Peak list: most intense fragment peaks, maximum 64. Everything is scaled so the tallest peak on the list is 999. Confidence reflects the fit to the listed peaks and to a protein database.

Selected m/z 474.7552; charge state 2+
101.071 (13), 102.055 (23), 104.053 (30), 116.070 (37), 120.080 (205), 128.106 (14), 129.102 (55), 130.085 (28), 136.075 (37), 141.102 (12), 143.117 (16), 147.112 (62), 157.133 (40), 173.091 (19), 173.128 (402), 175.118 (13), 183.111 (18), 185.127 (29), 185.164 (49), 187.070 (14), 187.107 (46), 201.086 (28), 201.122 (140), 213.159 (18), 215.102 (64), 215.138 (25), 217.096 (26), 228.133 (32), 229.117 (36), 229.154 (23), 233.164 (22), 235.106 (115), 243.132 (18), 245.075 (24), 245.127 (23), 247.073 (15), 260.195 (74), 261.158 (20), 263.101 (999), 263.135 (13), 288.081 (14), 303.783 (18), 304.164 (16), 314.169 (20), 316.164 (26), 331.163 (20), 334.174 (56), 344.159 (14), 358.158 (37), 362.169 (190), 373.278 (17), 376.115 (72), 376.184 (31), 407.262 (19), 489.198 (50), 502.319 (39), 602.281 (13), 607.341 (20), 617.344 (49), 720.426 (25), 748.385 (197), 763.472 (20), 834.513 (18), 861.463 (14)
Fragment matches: 102.06 [E immonium]; 104.05 [M immonium]; 129.10 [y1-H2O]; 130.09 [y1-NH3]; 147.11 [y1]; 173.13 [a2]; 183.11 [b2-H2O]; 201.12 [b2]; 260.20 [y2]; 304.16 [a3]; 358.16 [internal DEL]; 373.28 [y3]; 376.12 [internal MDE]; 489.20 [internal LMDE]; 502.32 [y4]; 617.34 [y5]; 748.39 [y6]; 861.46 [y7]
Best hit: SLMDELLK [secure, 98%]
Modifications: none
Formula: C41H73N9O14S
Theoretical neutral mass: 947.4998 Da
Error: -4.1 ppm
Bond coverage: 7 of 7
Neutral mass: 947.496 Da
Residues whose order the peaks leave open: none

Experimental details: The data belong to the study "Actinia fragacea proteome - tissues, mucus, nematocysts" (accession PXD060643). The material is from Actinia fragacea. Conditions of this sample: extract: SDT buffer protein extract, trypsin digest. The peptides come from proteins digested with trypsin. Instrument = Q Exactive HF; fragmentation = HCD.